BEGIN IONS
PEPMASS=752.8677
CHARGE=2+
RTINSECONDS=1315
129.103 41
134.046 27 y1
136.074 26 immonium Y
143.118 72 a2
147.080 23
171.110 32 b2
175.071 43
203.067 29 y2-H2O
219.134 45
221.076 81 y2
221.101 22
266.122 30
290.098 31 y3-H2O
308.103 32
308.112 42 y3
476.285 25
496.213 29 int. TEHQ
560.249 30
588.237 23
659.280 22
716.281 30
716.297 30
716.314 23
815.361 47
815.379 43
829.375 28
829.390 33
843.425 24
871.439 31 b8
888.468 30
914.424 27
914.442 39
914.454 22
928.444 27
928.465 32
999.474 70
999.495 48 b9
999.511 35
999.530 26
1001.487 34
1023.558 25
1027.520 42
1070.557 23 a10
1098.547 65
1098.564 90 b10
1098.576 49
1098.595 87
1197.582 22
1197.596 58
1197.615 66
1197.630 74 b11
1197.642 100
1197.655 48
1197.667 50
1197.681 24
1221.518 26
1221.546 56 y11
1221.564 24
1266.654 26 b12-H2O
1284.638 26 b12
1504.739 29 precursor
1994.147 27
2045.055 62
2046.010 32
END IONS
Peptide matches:
1) GILGYTEHQVVSSD	high, 99%
Modifications: none
Molecular formula: C65H101N17O24
Error: +0.2 ppm
Backbone bonds with an ion: 8 of 13
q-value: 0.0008
Neutral mass: 1503.721 Da
Order not shown by the fragments: G1-I2, G4-H8

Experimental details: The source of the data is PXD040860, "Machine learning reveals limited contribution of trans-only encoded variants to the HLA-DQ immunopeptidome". Taxonomy: Homo sapiens. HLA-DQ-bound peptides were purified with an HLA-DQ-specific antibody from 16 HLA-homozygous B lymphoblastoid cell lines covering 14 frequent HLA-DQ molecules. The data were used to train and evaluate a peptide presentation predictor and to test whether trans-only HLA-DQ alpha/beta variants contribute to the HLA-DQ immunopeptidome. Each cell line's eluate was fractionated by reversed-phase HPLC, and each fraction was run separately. Conditions of this sample: run type: fraction series; strain: IHW09100; material: HLA-homozygous B lymphoblastoid cells; medium: RPMI with 15% fetal bovine serum and sodium pyruvate; extract: HLA-DQ-bound peptides (SPVL3 antibody affinity eluate); fraction: RP-HPLC fraction 21. Digestion enzyme: none used. What were the spectra measured on? TripleTOF 5600.